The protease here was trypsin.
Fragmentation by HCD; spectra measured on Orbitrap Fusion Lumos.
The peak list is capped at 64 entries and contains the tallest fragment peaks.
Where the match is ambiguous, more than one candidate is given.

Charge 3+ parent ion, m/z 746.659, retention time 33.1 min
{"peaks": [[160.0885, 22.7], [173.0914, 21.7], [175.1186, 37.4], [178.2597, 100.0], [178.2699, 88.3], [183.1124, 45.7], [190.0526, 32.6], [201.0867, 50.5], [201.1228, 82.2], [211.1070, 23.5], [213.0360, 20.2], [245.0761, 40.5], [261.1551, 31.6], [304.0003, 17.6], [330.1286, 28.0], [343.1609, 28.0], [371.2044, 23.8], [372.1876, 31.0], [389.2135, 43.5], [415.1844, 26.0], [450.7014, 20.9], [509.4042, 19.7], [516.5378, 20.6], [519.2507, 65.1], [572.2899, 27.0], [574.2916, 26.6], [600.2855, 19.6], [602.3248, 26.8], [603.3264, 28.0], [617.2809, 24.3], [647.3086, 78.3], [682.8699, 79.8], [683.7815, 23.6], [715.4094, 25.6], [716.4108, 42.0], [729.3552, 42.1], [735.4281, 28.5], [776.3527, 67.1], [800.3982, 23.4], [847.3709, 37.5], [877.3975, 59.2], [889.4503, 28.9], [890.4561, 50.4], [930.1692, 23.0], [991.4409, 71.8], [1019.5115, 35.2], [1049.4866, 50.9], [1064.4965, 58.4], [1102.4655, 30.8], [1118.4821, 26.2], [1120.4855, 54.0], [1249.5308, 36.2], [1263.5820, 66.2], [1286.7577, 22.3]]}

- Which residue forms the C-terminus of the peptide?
  R, that is, arginine.

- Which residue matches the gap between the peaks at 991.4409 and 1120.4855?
  Delta = 129.0446; match: glutamate (E) (residue mass 129.0426).

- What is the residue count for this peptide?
  19 residues in total.

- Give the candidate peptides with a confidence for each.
  1) [Acetyl]-M[Oxidation]KPAMETAAEENTEQSQER	90%
2) [Acetyl]-MKPAM[Oxidation]ETAAEENTEQSQER	10%
Positional isomers that this scan does not fully resolve.

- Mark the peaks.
  175.1186,y1 +R
519.2507,y4 +SQE
647.3086,y5 +Q
776.3527,y6 +E
877.3975,y7 +T
991.4409,y8 +N
1120.4855,y9 +E
1249.5308,y10 +E
190.0526,b1 +[Acetyl]-M[Oxidation]
617.2809,b5
847.3709,b7 +ET
1118.4821,b10 +AAE
1102.4655,y9-18
415.1844,b7-18^2+
450.7014,b8-18^2+
330.1286,int AEE

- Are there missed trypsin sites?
  No missed cleavages.

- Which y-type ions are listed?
  y1, y4, y5, y6, y7, y8, y9 and y10.

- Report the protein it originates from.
  Glycoprotein M6B (GPM6B, A0A2I3LRP5, Papio anubis), residues 1 to 19.